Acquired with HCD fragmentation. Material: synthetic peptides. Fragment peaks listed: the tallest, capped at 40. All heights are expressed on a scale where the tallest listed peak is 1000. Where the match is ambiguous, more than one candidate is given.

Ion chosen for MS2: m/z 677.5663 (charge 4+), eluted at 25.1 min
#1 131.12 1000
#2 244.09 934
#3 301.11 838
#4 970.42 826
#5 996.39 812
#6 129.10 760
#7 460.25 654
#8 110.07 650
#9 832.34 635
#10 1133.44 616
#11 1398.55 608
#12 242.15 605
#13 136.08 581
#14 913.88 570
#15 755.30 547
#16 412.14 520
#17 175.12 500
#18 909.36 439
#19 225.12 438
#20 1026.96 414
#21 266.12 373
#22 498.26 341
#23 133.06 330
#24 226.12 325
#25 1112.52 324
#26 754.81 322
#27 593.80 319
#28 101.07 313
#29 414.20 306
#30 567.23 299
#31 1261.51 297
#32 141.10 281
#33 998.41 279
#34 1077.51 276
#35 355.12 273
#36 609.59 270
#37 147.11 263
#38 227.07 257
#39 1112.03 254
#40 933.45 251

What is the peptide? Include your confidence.
LQDQGLILYHQHQHSC[+57.0215]C[+57.0215]ESPTR - firm

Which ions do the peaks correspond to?
175.12 = y1; 460.25 = y4; 909.36 = y7; 996.39 = y8; 1133.44 = y9; 567.23 = y9(2+); 1261.51 = y10; 832.34 = y13(2+); 913.88 = y14(2+); 609.59 = y14(3+); 970.42 = y15(2+); 1026.96 = y16(2+); 242.15 = b2; 754.81 = y12-18(2+); 755.30 = y12-17(2+); 225.12 = b2-17; 244.09 = int(QD); 266.12 = int(HQ); 301.11 = int(DQG); 101.07 = imm Q; 110.07 = imm H; 136.08 = imm Y

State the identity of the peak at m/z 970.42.
m/z 970.42 corresponds to y15(2+), i.e. the last 15 residues (LYHQHQHSCCESPTR), charge 2+.